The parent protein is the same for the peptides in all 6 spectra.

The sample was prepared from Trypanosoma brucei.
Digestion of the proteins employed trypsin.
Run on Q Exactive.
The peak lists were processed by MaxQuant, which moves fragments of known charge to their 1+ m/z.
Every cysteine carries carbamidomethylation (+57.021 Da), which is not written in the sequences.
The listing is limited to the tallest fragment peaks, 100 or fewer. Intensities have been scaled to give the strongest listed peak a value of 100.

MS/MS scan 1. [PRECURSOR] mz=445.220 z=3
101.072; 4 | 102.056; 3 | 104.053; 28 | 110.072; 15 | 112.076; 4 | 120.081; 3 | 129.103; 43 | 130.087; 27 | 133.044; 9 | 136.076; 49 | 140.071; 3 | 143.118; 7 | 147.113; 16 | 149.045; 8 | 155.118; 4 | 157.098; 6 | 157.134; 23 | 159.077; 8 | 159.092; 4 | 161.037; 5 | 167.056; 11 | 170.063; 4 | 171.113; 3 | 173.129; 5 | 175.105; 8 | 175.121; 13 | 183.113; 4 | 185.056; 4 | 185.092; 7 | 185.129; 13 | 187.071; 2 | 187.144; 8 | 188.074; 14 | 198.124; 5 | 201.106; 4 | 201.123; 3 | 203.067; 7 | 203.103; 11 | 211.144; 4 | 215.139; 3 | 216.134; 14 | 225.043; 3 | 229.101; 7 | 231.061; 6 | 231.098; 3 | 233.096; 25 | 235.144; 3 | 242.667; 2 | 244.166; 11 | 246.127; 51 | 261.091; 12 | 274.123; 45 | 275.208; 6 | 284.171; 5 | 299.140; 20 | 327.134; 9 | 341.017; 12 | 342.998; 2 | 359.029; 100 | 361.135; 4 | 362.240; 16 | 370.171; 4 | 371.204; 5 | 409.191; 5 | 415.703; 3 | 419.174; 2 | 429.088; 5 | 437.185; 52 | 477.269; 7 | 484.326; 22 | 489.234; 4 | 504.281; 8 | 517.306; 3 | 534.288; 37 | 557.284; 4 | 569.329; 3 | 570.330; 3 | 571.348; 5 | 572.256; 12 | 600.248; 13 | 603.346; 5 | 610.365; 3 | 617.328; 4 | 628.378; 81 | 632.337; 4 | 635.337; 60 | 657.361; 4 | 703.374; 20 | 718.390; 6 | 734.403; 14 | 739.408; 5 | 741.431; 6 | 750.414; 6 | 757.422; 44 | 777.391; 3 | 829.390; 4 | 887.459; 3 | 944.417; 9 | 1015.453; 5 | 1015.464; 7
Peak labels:
147.113	y1
275.208	y2
362.240	y3
477.269	y4
534.288	y5
635.337	y6
734.403	y7
274.123	b2
437.185	b3
600.248	b4
129.103	y1-H2O
130.087	y1-NH3
617.328	y6-H2O
419.174	b3-H2O
133.044	a1
246.127	a2
409.191	a3
572.256	a4
361.135	internal TGDS
136.076	immonium Y
Ranked matches:
1) CIYYVTGDSKK: 99%

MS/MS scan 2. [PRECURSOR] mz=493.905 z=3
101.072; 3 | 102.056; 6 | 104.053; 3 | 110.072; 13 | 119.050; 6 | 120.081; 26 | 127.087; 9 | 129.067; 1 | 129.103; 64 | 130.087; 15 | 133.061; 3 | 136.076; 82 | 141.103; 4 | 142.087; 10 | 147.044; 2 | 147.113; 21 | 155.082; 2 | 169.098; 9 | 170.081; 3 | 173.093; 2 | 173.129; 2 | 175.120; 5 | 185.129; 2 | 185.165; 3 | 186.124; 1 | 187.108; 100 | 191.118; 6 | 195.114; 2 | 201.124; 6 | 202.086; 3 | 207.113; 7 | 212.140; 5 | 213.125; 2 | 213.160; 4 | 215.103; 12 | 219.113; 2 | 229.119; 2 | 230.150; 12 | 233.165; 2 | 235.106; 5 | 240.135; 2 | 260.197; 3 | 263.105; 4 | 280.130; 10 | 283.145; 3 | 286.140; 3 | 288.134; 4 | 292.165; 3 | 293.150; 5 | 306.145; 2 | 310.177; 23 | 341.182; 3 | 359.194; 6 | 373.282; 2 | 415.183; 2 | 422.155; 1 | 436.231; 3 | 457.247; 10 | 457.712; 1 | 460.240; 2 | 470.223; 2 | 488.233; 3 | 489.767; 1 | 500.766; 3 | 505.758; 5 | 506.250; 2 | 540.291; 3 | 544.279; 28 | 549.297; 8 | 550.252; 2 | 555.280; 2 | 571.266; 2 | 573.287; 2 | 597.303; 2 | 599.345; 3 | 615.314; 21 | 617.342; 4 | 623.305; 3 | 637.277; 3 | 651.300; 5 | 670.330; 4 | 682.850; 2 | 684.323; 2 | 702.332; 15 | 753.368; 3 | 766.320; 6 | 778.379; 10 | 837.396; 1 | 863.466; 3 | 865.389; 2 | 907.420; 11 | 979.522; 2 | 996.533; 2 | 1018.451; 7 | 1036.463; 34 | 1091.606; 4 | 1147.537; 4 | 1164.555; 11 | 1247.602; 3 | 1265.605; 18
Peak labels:
147.113	y1
310.177	y2
457.247	y3
544.279	y4
615.314	y5
778.379	y6
907.420	y7
1036.463	y8
1164.555	y9
1265.605	y10
215.103	b2
573.287	b5
702.332	b6
865.389	b7
129.103	y1-H2O
130.087	y1-NH3
292.165	y2-H2O
293.150	y2-NH3
597.303	y5-H2O
1018.451	y8-H2O
1147.537	y9-NH3
1247.602	y10-H2O
555.280	b5-H2O
684.323	b6-H2O
187.108	a2
837.396	a7
488.233	precursor-NH3^3+
173.129	internal VT-CO
201.124	internal VT
207.113	internal YA-CO
212.140	internal TK-H2O
230.150	internal TK
235.106	internal YA
288.134	internal ASF-H2O
306.145	internal ASF
341.182	internal TKE-H2O
359.194	internal TKE
422.155	internal EEY
550.252	internal KEEY
102.056	immonium E
120.081	immonium F
136.076	immonium Y
Ranked matches:
1) DVTKEEYASFYK: 99%

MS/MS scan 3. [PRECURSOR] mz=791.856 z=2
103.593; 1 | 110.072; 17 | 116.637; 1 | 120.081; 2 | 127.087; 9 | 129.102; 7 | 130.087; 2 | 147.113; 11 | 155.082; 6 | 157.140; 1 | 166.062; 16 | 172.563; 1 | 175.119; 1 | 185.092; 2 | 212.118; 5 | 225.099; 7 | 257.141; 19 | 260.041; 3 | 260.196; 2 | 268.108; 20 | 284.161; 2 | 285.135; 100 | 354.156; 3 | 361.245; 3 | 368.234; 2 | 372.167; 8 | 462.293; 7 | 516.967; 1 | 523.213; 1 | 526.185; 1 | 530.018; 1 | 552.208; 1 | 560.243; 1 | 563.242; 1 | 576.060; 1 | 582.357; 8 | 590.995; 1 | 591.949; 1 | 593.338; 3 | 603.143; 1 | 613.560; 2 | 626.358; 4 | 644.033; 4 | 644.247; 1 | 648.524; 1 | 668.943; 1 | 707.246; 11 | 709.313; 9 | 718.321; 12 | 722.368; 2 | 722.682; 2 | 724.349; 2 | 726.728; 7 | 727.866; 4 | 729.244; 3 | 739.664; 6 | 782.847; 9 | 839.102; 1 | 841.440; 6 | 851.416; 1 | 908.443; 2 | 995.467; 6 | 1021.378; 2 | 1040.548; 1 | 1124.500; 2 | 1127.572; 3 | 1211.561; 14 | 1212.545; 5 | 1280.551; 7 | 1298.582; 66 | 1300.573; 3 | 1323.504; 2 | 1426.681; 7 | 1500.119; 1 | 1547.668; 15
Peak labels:
147.113	y1
260.196	y2
361.245	y3
462.293	y4
593.338	y5
722.368	y6
851.416	y7
908.443	y8
995.467	y9
1124.500	y10
1211.561	y11
1298.582	y12
718.321	y13^2+
285.135	b2
372.167	b3
1323.504	b12
129.102	y1-H2O
130.087	y1-NH3
1280.551	y12-H2O
709.313	y13-H2O^2+
354.156	b3-H2O
552.208	b10-H2O^2+
257.141	a2
782.847	precursor-H2O^2+
225.099	internal HS
110.072	immonium H
120.081	immonium F
Ranked matches:
1) FHSSESGEEMTTLK: 99%

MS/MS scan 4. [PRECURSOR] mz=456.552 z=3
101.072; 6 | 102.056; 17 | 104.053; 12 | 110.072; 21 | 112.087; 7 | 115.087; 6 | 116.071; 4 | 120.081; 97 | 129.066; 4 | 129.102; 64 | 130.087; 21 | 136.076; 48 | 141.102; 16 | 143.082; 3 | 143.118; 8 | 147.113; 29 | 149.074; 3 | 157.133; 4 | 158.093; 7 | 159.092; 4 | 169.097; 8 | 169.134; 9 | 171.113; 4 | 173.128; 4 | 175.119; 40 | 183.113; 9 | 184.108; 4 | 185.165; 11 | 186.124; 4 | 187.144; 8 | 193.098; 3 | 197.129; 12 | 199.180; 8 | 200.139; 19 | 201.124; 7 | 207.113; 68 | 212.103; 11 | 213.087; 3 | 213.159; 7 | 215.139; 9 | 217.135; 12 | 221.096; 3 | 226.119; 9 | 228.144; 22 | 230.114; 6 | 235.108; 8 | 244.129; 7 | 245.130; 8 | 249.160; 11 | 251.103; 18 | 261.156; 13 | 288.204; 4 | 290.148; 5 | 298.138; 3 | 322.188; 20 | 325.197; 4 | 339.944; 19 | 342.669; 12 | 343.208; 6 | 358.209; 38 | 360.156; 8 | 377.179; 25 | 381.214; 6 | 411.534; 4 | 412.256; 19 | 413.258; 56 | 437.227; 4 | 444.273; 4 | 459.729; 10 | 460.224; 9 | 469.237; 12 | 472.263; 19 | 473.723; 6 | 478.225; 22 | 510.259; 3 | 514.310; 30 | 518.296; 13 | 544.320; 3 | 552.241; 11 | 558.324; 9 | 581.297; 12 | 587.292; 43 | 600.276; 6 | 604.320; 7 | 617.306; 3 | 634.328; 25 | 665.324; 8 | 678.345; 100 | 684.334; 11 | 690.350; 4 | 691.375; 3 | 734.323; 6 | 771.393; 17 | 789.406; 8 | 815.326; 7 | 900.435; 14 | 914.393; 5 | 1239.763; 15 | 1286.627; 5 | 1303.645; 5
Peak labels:
147.113	y1
261.156	y2
358.209	y3
244.129	y4^2+
634.328	y5
228.144	b2
325.197	b3
472.263	b4
587.292	b5
734.323	b6
129.102	y1-H2O
130.087	y1-NH3
469.237	y4-H2O
444.273	a4
360.156	internal PFD
102.056	immonium E
104.053	immonium M
112.087	immonium R-NH3
120.081	immonium F
Ranked matches:
1) RAPFDM(ox)FEPNK: 99%

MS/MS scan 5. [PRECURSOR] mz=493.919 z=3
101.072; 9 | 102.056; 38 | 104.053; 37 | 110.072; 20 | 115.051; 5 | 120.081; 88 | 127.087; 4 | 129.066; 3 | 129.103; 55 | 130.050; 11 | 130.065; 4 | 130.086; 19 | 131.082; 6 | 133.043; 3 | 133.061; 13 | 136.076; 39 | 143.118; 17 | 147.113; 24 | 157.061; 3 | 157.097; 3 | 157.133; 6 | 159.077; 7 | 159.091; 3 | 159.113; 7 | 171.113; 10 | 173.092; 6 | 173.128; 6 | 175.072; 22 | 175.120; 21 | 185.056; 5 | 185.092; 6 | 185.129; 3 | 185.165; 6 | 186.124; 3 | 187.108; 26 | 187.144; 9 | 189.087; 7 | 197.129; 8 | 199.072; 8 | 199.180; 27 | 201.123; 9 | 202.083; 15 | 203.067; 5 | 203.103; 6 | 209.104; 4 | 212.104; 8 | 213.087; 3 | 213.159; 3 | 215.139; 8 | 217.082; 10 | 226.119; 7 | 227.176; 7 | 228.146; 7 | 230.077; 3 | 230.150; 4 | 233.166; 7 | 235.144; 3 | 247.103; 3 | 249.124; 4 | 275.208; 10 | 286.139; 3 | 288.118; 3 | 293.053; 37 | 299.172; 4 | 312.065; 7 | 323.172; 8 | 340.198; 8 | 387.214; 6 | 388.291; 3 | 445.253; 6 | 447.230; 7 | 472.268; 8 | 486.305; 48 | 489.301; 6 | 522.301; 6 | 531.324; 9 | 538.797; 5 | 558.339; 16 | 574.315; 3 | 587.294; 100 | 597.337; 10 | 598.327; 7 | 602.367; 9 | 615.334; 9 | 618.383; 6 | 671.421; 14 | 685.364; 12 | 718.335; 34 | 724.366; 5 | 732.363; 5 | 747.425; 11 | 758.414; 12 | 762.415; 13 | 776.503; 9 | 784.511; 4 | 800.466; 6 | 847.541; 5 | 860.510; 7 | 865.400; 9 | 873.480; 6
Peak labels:
147.113	y1
275.208	y2
486.305	y4
762.415	y6
447.230	y7^2+
228.146	b2
472.268	b4
587.294	b5
718.335	b6
865.400	b7
129.103	y1-H2O
130.086	y1-NH3
235.144	y4-NH3^2+
597.337	y5-H2O
598.327	y5-NH3
299.172	y5-H2O^2+
340.198	internal PNK
102.056	immonium E
104.053	immonium M
120.081	immonium F
Ranked matches:
1) RAPFDMFEPNKK: 99%

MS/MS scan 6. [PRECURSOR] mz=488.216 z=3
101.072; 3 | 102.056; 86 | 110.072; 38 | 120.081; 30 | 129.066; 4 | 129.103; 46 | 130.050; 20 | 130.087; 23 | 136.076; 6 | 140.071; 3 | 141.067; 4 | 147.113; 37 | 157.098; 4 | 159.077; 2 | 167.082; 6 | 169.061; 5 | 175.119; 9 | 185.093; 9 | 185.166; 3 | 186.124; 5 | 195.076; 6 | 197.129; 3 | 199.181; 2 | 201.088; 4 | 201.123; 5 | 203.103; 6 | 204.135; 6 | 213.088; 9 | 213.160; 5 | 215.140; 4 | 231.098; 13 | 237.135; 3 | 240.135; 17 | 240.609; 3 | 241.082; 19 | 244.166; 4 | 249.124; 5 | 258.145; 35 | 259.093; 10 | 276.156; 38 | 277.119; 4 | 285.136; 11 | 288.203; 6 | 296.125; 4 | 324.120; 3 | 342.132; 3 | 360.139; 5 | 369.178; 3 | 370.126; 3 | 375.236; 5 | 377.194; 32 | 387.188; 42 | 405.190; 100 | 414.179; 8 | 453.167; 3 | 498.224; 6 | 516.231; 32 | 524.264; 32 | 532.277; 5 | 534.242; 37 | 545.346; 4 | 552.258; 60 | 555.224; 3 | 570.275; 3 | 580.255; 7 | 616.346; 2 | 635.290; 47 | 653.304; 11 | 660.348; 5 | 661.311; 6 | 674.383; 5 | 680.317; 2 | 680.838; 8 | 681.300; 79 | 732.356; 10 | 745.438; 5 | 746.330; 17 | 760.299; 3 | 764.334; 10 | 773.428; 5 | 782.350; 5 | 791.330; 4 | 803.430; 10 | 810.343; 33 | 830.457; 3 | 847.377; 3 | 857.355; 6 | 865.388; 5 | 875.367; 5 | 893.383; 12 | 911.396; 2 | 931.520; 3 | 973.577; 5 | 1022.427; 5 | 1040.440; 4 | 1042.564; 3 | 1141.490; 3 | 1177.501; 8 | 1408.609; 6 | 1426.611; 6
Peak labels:
147.113	y1
276.156	y2
203.103	y3^2+
534.242	y4
635.290	y5
764.334	y6
893.383	y7
1040.440	y8
1177.501	y9
570.275	b5
129.103	y1-H2O
130.087	y1-NH3
387.188	y3-H2O
516.231	y4-H2O
746.330	y6-H2O
875.367	y7-H2O
1022.427	y8-H2O
580.255	y9-H2O^2+
169.061	b2-H2O
552.258	b5-H2O
681.300	b6-H2O
810.343	b7-H2O
911.396	b8-H2O
102.056	a1
159.077	a2
258.145	a3
157.098	internal GV
213.088	internal ET-H2O
231.098	internal ET
237.135	internal VH
241.082	internal EE-H2O
249.124	internal FE-CO
259.093	internal EE
277.119	internal FE
285.136	internal HF
342.132	internal EET-H2O
360.139	internal EET
414.179	internal HFE
110.072	immonium H
120.081	immonium F
Ranked matches:
1) EGVHFEETEEEK: 99%

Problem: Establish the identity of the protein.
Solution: Heat shock protein 83 (HSP83, P12861).

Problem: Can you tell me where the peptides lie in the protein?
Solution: DVTKEEYASFYK (278-289), RAPFDMFEPNK (321-331), RAPFDMFEPNKK (321-332), FHSSESGEEMTTLK (440-453), CIYYVTGDSKK (465-475), EGVHFEETEEEK (522-533).

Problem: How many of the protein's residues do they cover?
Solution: 61/703 residues (9%).